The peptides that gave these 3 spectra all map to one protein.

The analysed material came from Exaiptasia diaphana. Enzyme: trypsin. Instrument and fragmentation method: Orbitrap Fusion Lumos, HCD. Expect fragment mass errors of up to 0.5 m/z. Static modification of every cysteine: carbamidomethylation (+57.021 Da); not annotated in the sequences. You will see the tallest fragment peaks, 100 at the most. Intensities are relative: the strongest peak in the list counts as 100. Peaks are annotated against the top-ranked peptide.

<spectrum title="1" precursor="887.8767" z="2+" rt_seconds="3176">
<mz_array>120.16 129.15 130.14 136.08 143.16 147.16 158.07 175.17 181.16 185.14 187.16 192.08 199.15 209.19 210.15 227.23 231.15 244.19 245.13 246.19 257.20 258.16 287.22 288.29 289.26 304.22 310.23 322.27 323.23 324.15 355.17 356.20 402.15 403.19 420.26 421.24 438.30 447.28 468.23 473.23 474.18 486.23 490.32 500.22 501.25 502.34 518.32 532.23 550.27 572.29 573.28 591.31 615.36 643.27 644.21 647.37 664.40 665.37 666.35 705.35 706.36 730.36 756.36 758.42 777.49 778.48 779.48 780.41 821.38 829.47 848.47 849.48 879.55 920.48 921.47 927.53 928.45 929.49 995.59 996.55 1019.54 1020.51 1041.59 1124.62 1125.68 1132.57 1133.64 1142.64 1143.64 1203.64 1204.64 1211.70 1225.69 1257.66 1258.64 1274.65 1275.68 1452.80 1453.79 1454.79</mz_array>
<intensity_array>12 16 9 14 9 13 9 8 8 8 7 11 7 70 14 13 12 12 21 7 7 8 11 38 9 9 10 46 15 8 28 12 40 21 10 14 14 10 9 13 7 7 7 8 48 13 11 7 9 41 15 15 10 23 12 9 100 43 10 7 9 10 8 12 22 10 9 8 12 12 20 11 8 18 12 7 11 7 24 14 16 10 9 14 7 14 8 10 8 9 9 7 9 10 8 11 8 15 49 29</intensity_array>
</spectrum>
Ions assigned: 147.16 y1+, 310.23 y2+, 438.30 y3+, 664.40 y5+, 777.49 y6+, 848.47 y7+, 995.59 y8+, 1124.62 y9+, 1225.69 y10+, 231.15 b2+, 288.29 b3+, 403.19 b4+, 927.53 b8+, 129.15 y1-H2O+, 420.26 y3-H2O+, 421.24 y3-NH3+, 647.37 y5-NH3+, 532.23 b5-H2O+, 550.27 b5+ or y4-NH3+, 120.16 imm. F, 136.08 imm. Y, 665.37 y5+ 13C, 778.48 y6+ 13C, 849.48 y7+ 13C, 996.55 y8+ 13C, 1125.68 y9+ 13C
Sequence: DDGDM(ox)TEFALPEQYK, probability 0.99

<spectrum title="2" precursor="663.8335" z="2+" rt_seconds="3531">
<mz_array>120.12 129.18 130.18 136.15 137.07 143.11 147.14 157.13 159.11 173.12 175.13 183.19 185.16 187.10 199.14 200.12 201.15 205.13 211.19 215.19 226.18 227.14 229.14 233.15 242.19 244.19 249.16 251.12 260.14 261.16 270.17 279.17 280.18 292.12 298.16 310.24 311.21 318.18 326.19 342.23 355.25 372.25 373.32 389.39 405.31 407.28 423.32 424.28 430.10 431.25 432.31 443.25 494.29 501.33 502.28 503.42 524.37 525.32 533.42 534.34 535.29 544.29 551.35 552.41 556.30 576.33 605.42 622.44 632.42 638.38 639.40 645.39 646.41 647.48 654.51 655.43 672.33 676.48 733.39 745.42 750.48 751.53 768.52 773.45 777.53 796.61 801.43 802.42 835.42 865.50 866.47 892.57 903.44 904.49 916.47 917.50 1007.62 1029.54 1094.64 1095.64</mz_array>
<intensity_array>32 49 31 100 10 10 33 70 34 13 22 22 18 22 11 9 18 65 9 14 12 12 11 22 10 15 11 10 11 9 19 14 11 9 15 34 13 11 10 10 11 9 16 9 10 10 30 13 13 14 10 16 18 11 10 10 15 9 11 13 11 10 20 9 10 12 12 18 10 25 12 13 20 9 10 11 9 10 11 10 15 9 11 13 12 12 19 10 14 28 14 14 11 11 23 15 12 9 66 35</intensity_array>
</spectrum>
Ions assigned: 147.14 y1+, 260.14 y2+, 423.32 y3+, 551.35 y4+, 777.53 y6+, 389.39 y6++, 892.57 y7+, 1007.62 y8+, 1094.64 y9+, 233.15 b2+, 904.49 b8+, 129.18 y1-H2O+, 242.19 y2-H2O+, 405.31 y3-H2O+, 534.34 y4-NH3+, 215.19 b2-H2O+, 205.13 a2+, 292.12 a3+, 136.15 imm. Y, 552.41 y4+ 13C, 1095.64 y9+ 13C
Sequence: TMSDDLIQYIK, probability 0.98

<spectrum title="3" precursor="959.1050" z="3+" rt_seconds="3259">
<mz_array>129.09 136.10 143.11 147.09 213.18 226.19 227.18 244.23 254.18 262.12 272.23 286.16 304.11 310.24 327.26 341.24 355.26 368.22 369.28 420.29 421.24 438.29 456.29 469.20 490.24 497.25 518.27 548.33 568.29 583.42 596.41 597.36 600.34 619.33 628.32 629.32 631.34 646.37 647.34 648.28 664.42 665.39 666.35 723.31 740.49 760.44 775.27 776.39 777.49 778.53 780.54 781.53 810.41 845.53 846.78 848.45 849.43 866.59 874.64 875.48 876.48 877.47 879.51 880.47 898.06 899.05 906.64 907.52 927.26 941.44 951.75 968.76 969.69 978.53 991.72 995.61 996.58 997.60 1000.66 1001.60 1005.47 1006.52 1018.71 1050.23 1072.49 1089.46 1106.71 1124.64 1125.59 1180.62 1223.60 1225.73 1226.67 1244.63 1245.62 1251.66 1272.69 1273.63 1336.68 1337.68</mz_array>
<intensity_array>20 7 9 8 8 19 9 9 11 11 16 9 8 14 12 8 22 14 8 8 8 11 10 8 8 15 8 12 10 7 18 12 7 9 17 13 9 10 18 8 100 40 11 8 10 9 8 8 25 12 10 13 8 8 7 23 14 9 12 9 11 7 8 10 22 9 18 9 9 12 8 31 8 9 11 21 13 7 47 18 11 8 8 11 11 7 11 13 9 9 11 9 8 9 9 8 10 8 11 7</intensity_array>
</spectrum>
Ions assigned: 310.24 y2+, 438.29 y3+, 664.42 y5+, 777.49 y6+, 995.61 y8+, 1124.64 y9+, 1225.73 y10+, 1000.66 y17++, 304.11 b3+, 420.29 y3-H2O+, 421.24 y3-NH3+, 978.53 y8-NH3+, 286.16 b3-H2O+, 147.09 y1+ or a2+, 646.37 b6-H2O+ or y5-H2O+, 647.34 b6-NH3+ or y5-NH3+, 760.44 b7-NH3+ or y6-NH3+, 848.45 y7+ or a8+, 876.48 b8+ or b16++, 1050.23 y18++ or b19++, 1106.71 y19++ or b20++, 136.10 imm. Y, 665.39 y5+ 13C, 778.53 y6+ 13C, 996.58 y8+ 13C, 1125.59 y9+ 13C, 1226.67 y10+ 13C
Sequence: SSEM(ox)NVLVPKDDGDM(ox)TEFALPEQYK, probability 0.99

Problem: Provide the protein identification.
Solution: Adenylyl cyclase-associated protein (A0A913XY35).

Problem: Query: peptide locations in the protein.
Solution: TMSDDLIQYIK (156-166), SSEMNVLVPKDDGDMTEFALPEQYK (396-420), DDGDMTEFALPEQYK (406-420).

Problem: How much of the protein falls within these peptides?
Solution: 36 of 435 residues, which is 8%.